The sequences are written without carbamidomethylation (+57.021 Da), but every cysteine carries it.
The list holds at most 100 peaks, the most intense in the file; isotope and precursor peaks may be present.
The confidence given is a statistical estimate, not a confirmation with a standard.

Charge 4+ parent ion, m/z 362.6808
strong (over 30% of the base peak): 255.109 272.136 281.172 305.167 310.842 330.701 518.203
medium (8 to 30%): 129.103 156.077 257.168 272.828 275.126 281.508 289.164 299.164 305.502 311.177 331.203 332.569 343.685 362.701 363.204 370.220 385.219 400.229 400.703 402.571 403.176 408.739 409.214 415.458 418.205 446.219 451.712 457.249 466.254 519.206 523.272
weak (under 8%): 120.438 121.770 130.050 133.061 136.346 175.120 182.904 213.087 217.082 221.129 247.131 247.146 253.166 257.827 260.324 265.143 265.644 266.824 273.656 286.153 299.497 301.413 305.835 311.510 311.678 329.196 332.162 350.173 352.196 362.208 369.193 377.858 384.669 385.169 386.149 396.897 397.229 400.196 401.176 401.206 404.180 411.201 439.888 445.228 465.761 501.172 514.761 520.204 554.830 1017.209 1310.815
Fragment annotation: 133.06 -> y1 +N | 289.16 -> y2 +R | 418.21 -> y3 +E | 273.66 -> y4^2+ +K | 409.21 -> y6^2+ +RD | 465.76 -> y7^2+ +I | 310.84 -> y7^3+ | 523.27 -> y8^2+ +D | 272.14 -> b2 +DR | 403.18 -> b3 +M | 518.20 -> b4 +D | 451.71 -> b7^2+ +IRD | 400.20 -> y3-18 | 401.18 -> y3-17 | 265.14 -> y4-17^2+ | 400.70 -> y6-17^2+ | 457.25 -> y7-17^2+ | 514.76 -> y8-17^2+ | 255.11 -> b2-17 | 386.15 -> b3-17 | 501.17 -> b4-17 | 286.15 -> int ER | 385.22 -> int DIR | 400.23 -> int RDK | 311.18 -> y7^3+ iso1 | 311.51 -> y7^3+ iso2 | 401.21 -> y6-17^2+ iso1 | 404.18 -> b3 iso1 | 519.21 -> b4 iso1 | 520.20 -> b4 iso2
Sequence: DRMDIRDKERN
ID confidence: 99%
Next best: none found
Formula: C56H98N22O21S; Calculated mass: 1446.6998 Da; Precursor mass error: -3.9 ppm; Intensity explained: 43%; Protein: Protein PRRC2C-like (LOC113493000, A0A7E5VE28); Location: 410-420; Precursor neutral mass: 1446.694 Da; Order not shown by the fragments: D1-R2, R6-D7

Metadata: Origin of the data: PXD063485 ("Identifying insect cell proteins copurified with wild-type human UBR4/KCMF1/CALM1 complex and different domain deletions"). Organism: Trichoplusia ni. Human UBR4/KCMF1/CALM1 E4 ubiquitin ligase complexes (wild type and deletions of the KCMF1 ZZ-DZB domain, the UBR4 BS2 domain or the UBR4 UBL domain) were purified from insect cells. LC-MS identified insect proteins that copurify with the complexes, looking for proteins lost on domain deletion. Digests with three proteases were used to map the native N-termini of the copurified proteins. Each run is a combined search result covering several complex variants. Sample details: strain: High Five cells; material: purified recombinant human UBR4/KCMF1/CALM1 complex with copurified insect proteins; extract: HisTrap affinity and size-exclusion purification. Cleaved with Asp-N. Acquisition details: instrument Orbitrap Exploris 480, fragmentation HCD.